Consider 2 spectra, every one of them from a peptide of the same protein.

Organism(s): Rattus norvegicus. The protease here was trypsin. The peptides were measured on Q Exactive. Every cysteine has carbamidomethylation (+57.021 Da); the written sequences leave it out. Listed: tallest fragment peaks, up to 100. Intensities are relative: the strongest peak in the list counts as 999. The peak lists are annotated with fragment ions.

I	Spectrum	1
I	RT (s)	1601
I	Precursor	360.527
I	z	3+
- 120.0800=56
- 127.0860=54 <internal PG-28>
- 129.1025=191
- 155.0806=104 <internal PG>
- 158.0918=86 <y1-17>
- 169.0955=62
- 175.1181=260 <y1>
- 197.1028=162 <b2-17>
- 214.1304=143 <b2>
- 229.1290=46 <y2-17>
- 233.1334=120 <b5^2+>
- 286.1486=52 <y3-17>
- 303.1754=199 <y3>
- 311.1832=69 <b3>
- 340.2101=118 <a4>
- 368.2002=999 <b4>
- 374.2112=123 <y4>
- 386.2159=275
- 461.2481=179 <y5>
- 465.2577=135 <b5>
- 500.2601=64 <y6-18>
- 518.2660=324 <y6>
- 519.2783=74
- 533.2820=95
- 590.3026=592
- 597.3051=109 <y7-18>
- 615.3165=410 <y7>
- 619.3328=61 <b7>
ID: GRPGPPGSAGAR 0.99

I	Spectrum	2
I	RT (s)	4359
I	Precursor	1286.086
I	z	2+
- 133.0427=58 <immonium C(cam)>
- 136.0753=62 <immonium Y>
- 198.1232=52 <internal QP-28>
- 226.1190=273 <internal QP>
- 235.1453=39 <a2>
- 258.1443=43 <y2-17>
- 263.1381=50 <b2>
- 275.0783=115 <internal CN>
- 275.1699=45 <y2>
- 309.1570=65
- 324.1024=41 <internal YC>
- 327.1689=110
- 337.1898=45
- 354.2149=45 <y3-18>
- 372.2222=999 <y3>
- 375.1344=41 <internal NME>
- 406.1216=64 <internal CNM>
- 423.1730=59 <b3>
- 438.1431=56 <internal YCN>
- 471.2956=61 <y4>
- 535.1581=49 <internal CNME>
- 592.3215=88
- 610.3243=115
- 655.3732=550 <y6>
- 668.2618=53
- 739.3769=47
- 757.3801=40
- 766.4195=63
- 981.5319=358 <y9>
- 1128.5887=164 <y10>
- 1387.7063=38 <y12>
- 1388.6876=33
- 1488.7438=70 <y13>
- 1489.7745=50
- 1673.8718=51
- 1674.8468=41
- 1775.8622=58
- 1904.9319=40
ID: VYCNMETGQTCVFPTQPSVPQK 0.99

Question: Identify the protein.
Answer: Collagen alpha-1(I) chain (Col1a1, P02454).

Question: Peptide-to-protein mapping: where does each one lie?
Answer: GRPGPPGSAGAR (300-311), VYCNMETGQTCVFPTQPSVPQK (1278-1299).

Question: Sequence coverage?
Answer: 34 of 1453 residues, which is 2%.